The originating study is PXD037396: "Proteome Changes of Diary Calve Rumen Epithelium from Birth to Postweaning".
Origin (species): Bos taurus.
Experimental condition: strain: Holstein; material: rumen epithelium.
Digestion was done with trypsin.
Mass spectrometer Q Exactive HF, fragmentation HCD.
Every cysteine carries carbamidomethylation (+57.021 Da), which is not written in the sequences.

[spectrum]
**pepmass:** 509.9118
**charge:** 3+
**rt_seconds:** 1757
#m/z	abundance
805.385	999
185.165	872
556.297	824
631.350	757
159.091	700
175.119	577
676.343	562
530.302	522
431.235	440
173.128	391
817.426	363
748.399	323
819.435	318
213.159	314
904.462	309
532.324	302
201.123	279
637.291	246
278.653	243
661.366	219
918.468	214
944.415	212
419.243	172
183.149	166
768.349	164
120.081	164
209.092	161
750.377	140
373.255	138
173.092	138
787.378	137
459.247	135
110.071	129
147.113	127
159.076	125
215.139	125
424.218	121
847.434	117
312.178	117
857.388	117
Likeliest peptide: QPSASLSDADPFHR (90%)
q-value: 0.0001 | From protein: EMD protein (EMD, Q3SX08) | Position in protein: 120-133 | Organism: Bos taurus | Residues whose order the peaks leave open: Q1-L6, S7-A9
Peak annotations: 110.071 immonium H | 120.081 immonium F | 175.119 y1 | 209.092 b2-NH3 | 278.653 y4²⁺ | 312.178 y2 | 459.247 y3 | 556.297 y4 | 768.349 b8-H2O | 857.388 b9 | 944.415 y8